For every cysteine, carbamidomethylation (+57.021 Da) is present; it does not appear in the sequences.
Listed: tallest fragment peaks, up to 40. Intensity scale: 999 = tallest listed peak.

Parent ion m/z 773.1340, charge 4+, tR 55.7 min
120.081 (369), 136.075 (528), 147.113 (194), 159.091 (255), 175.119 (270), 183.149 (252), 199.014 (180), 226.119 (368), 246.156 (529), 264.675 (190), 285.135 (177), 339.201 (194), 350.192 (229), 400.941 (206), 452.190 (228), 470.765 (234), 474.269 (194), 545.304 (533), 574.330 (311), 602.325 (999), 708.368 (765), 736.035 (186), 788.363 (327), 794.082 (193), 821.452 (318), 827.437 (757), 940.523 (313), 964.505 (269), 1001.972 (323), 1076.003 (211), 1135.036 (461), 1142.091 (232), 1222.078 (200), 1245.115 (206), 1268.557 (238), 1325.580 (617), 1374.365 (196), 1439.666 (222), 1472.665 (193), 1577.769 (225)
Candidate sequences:
1) SGRTTVPQIFIDAQHIGGCDDLYALDAR, 0.99
PTMs: only the fixed ones
Chemical formula: C133H209N39O44S
Precursor error: +1.1 ppm
Matched intensity: 71%
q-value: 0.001
Source protein: Glutaredoxin 3 (grxC, P0AC64)
Protein positions: 48-75
Measured neutral mass: 3088.507 Da
Order taken from the database: S1-V6, I11-Q14, H15-I16, G18-D21, L25-D26
Interpreted peaks:
120.08: immonium F
136.08: immonium Y
175.12: y1
226.12: internal-PQ
246.16: y2
339.20: internal-PQI
350.19: b7++
452.19: internal-DAQH
470.77: b9++
474.27: y4
545.30: y5
574.33: a6
602.33: b6
708.37: y6
788.36: y14++
821.45: y7
827.44: b8
940.52: b9
1001.97: y18++
1135.04: b21++
1268.56: y11
1325.58: y12

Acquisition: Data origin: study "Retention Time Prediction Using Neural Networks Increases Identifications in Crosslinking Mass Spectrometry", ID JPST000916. The sample analysed here came from Escherichia coli. The study develops a neural network (xiRT) to predict chromatographic retention times of crosslinked peptides and uses them to rescore crosslink identifications. Data come from a DSS-crosslinked E. coli lysate separated by SEC, SCX, hSAX and reversed-phase chromatography, and from a crosslinked Fanconi anaemia monoubiquitin ligase complex separated by SCX and reversed phase. The enzyme used for digestion was trypsin. The experiment used Q Exactive as its mass spectrometer.